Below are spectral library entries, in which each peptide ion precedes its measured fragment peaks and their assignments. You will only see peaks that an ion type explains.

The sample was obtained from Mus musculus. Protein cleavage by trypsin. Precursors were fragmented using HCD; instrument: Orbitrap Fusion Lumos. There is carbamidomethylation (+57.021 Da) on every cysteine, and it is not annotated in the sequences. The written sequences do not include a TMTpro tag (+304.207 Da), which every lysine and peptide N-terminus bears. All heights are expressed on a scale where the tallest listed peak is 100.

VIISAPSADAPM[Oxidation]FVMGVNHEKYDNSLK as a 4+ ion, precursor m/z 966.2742
167.082 7 internal-PS-H2O
185.092 10 internal-PS
238.119 9 internal-SAP-H2O
245.096 31 internal-PM[Oxidation]
256.130 7 internal-SAP
305.215 14 whole tag
371.156 58 internal-PSAD
376.288 14 a1
392.164 20 internal-PM[Oxidation]F
404.283 59 b1
442.194 15 internal-PSADA
451.321 27 y1
489.372 4 a2
491.232 12 internal-PM[Oxidation]FV
517.368 64 b2
564.405 9 y2
630.452 61 b3
651.438 10 y3
699.474 25 b4-H2O
717.484 53 b4
738.440 11 y7++
760.525 9 a5
765.482 26 y4
770.511 47 b5-H2O
788.521 100 b5
802.961 9 y8++
871.492 15 y9++
878.464 10 y17+++
880.508 10 y5
928.514 17 y10++
972.611 6 b7
978.051 5 y11++
1006.557 21 y12++
1072.079 30 y13++
1121.610 9 y14++
1158.671 29 b9
1195.151 9 y15++
1229.709 37 b10
1285.192 16 y17-CH4SO++
1317.193 6 y17++
Confidence in the match: 98%

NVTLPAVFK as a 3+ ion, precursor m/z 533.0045
120.081 13 Imm-F
141.102 24 internal-PA-CO
169.097 59 internal-PA
183.149 2 internal-LP-CO
211.144 3 internal-LP
268.166 18 internal-PAV
282.182 2 internal-LPA
299.698 4 y2++
305.215 9 whole tag
419.258 32 b1
433.277 8 y5++
451.321 71 y1
490.332 8 a2
518.327 30 b2
591.380 5 a3
598.390 100 y2
601.364 45 b3-H2O
619.375 69 b3
697.459 31 y3
704.464 12 a4
714.449 17 b4-H2O
732.459 73 b4
768.496 16 y4
829.513 2 b5
865.549 16 y5
872.554 2 a6
900.549 17 b6
Confidence in the match: 99%

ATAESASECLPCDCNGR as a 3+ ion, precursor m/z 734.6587
102.055 5 Imm-E
175.119 4 y1
199.071 7 internal-ES-H2O
217.082 5 internal-ES
230.096 3 internal-PC-CO
232.140 4 y2
258.091 4 internal-PC
290.081 2 internal-EC
346.184 3 y3
348.257 2 a1
373.120 4 internal-PCD
376.252 8 b1
377.113 2 internal-SEC
439.666 17 y7++
477.299 11 b2
506.214 19 y4
548.337 19 b3
621.243 10 y5
649.383 3 a4
677.380 29 b4
736.417 2 a5
746.401 20 b5-H2O
764.411 19 b5
781.273 14 y6
807.454 3 a6
817.441 5 b6-H2O
835.448 17 b6
860.316 2 y7-H2O
861.300 7 y7-NH3
878.325 100 y7
904.472 9 b7-H2O
922.480 7 b7
991.407 10 y8
1023.530 3 a8
1033.514 3 b8-H2O
1051.522 10 b8
1134.415 2 y9-NH3
1151.439 11 y9
1211.555 3 b9
1367.520 3 y11
Confidence in the match: 99%

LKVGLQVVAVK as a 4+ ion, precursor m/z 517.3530
101.071 3 Imm-Q
143.118 7 internal-GL-CO
171.113 6 internal-GL
242.150 2 internal-LQ
275.698 2 y2++
299.172 1 internal-GLQ
305.215 4 whole tag
390.304 1 a1
418.299 8 b1
425.804 18 b2++
451.321 46 y1
475.339 15 b3++
503.850 55 b4++
550.389 29 y2
560.392 39 b5++
621.427 36 y3
624.421 100 b6++
673.956 37 b7++
720.495 9 y4
723.490 6 b8++
759.009 3 b9++
819.565 2 y5
Confidence in the match: 99%